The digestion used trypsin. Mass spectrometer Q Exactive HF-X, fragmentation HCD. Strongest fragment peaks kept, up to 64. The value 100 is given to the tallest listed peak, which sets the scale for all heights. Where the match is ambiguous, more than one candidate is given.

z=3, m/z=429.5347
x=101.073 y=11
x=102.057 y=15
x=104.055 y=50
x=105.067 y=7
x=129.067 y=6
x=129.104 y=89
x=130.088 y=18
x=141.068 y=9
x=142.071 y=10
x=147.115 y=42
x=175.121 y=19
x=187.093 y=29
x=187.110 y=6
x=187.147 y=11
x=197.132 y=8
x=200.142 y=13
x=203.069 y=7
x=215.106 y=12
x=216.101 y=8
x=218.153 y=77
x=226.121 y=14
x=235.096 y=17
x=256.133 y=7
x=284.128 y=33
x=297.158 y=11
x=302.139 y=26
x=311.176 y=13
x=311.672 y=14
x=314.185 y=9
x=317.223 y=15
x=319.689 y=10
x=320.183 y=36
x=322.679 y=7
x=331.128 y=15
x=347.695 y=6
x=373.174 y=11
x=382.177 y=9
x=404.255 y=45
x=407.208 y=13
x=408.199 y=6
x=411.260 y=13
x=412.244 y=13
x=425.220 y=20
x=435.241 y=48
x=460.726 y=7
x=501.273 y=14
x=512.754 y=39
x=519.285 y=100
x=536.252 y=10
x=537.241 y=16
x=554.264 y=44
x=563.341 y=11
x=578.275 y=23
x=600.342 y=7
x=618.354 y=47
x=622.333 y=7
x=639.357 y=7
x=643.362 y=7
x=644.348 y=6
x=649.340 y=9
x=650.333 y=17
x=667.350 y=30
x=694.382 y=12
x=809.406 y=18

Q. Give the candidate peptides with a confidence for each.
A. MMSQDMKPYR
Assignment confidence: 99%

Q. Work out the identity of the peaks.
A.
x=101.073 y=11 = immonium Q
x=102.057 y=15 = unknown
x=104.055 y=50 = immonium M
x=105.067 y=7 = unknown
x=129.067 y=6 = unknown
x=129.104 y=89 = unknown
x=130.088 y=18 = unknown
x=141.068 y=9 = unknown
x=142.071 y=10 = unknown
x=147.115 y=42 = unknown
x=175.121 y=19 = y1
x=187.093 y=29 = unknown
x=187.110 y=6 = unknown
x=187.147 y=11 = unknown
x=197.132 y=8 = unknown
x=200.142 y=13 = unknown
x=203.069 y=7 = unknown
x=215.106 y=12 = unknown
x=216.101 y=8 = unknown
x=218.153 y=77 = unknown
x=226.121 y=14 = unknown
x=235.096 y=17 = a2
x=256.133 y=7 = unknown
x=284.128 y=33 = unknown
x=297.158 y=11 = unknown
x=302.139 y=26 = unknown
x=311.176 y=13 = unknown
x=311.672 y=14 = unknown
x=314.185 y=9 = unknown
x=317.223 y=15 = unknown
x=319.689 y=10 = unknown
x=320.183 y=36 = unknown
x=322.679 y=7 = unknown
x=331.128 y=15 = unknown
x=347.695 y=6 = y5 2+
x=373.174 y=11 = unknown
x=382.177 y=9 = unknown
x=404.255 y=45 = unknown
x=407.208 y=13 = unknown
x=408.199 y=6 = unknown
x=411.260 y=13 = unknown
x=412.244 y=13 = unknown
x=425.220 y=20 = unknown
x=435.241 y=48 = y3
x=460.726 y=7 = y7-NH3 2+
x=501.273 y=14 = unknown
x=512.754 y=39 = y8 2+
x=519.285 y=100 = unknown
x=536.252 y=10 = unknown
x=537.241 y=16 = unknown
x=554.264 y=44 = unknown
x=563.341 y=11 = y4
x=578.275 y=23 = y9 2+
x=600.342 y=7 = unknown
x=618.354 y=47 = unknown
x=622.333 y=7 = unknown
x=639.357 y=7 = unknown
x=643.362 y=7 = unknown
x=644.348 y=6 = unknown
x=649.340 y=9 = unknown
x=650.333 y=17 = unknown
x=667.350 y=30 = unknown
x=694.382 y=12 = y5
x=809.406 y=18 = y6

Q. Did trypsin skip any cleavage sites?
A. Zero missed sites.

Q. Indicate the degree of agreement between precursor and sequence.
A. Calc. m/z 429.5279, error +15.9 ppm.

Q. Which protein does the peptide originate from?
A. Aldo/keto reductase (KII88_02870, A0AB35FXR3, Leuconostoc gelidum), residues 79 to 88; number of other genes with the same peptide: 3.